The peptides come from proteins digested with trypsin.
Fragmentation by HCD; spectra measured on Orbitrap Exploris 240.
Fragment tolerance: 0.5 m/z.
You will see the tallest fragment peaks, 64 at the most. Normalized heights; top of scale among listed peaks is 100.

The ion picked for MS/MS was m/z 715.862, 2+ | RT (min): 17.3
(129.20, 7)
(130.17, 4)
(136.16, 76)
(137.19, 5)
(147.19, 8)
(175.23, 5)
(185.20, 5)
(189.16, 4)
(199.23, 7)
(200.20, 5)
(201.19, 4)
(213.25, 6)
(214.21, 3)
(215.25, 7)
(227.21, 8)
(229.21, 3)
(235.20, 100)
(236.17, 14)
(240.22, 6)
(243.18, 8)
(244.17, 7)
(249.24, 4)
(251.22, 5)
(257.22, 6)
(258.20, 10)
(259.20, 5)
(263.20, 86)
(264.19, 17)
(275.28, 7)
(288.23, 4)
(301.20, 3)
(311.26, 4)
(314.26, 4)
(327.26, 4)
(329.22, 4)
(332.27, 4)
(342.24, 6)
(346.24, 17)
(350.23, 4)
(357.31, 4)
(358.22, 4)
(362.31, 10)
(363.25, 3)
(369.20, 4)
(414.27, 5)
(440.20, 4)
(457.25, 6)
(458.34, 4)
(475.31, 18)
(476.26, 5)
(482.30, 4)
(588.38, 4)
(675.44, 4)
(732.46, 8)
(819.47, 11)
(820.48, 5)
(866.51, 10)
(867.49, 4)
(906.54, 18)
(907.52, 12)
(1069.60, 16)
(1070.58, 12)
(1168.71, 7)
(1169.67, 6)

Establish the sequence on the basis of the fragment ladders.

Precursor: m/z 715.862; charge: 2+; neutral mass: 1429.709 Da.

y series from the C-terminal end, starting value H2O + H+ (19.018):
y1 147.19: +128.17 = K/Q
y2 275.28: +128.09 = K/Q
y3 346.24: +70.96 = A
y4 475.31: +129.07 = E
y5 588.38: +113.07 = L/I
y6 675.44: +87.06 = S
y7 732.46: +57.02 = G
y8 819.47: +87.01 = S
y9 906.54: +87.07 = S
y10 1069.60: +163.06 = Y
y11 1168.71: +99.11 = V
Difference between MH+ and the last y ion: 262.01 = possibly D + F, or D + M(+15.99), or M + M, or V + Y

The b-ion series, read from the N-terminus, with a start of 1.007 (one proton):
b2 263.20: +262.19 = possibly D + F, or D + M(+15.99), or M + M, or V + Y
b3 362.31: +99.11 = V

From these steps alone: (262.19 Da)VYSSGSLEA(K/Q)(K/Q). I and L are not distinguished.

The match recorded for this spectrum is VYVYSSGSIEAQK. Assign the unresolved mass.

VY accounts for the 262.19 gap (calc. 262.132).
The peptide's calculated mass is 1429.709 Da.

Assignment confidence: high
Peak annotations: y1-H2O = 129.20 | imm(Y) = 136.16 | y1 = 147.19 | a2 = 235.20 | y2-H2O = 257.22 | y2-NH3 = 258.20 | b2 = 263.20 | y2 = 275.28 | y3 = 346.24 | b3 = 362.31 | b3 isotope = 363.25 | y4-H2O = 457.25 | y4 = 475.31 | y4 isotope = 476.26 | y5 = 588.38 | y6 = 675.44 | y7 = 732.46 | y8 = 819.47 | y8 isotope = 820.48 | y9 = 906.54 | y9 isotope = 907.52 | y10 = 1069.60 | y10 isotope = 1070.58 | y11 = 1168.71 | y11 isotope = 1169.67